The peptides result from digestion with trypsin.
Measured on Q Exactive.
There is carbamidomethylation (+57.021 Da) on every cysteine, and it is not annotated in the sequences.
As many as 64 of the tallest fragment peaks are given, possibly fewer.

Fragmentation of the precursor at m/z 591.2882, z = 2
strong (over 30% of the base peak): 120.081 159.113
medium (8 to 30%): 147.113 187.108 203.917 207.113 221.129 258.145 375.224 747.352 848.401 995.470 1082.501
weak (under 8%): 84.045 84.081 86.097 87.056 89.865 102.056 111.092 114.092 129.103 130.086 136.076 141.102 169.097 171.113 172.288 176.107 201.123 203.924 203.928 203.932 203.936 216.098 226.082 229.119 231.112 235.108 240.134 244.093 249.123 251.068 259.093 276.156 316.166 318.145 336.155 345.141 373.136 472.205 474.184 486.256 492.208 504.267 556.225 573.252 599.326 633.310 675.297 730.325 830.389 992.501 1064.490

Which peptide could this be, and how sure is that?
VSFTNEEVEK [99%]

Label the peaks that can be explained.
147.11: y1+ +K
276.16: y2+ +E
375.22: y3+ +V
504.27: y4+ +E
633.31: y5+ +E
747.35: y6+ +N
848.40: y7+ +T
995.47: y8+ +F
1082.50: y9+ +S
187.11: b2+ +VS
129.10: y1-H2O+
130.09: y1-NH3+
258.15: y2-H2O+
486.26: y4-H2O+
730.33: y6-NH3+
830.39: y7-H2O+
1064.49: y9-H2O+
169.10: b2-H2O+
316.17: b3-H2O+
159.11: a2+
201.12: int EV-CO
207.11: int SF-CO
216.10: int TN
221.13: int FT-CO
226.08: int NE-H2O
229.12: int EV
231.11: int FT-H2O
235.11: int SF
244.09: int NE
249.12: int FT
259.09: int EE
318.15: int SFT-H2O
336.16: int SFT
345.14: int TNE
373.14: int NEE
472.21: int NEEV
474.18: int TNEE
492.21: int FTNE
84.05: Imm-E-H2O
84.08: Imm-K-NH3
87.06: Imm-N
102.06: Imm-E
120.08: Imm-F

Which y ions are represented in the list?
y1, y2, y3, y4, y5, y6, y7, y8 and y9.

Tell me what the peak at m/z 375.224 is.
mz=375.224; ion=y3+; description=the last 3 residues (VEK), charge 1+

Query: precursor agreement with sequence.
theoretical_mz=591.2879; error=+0.6 ppm.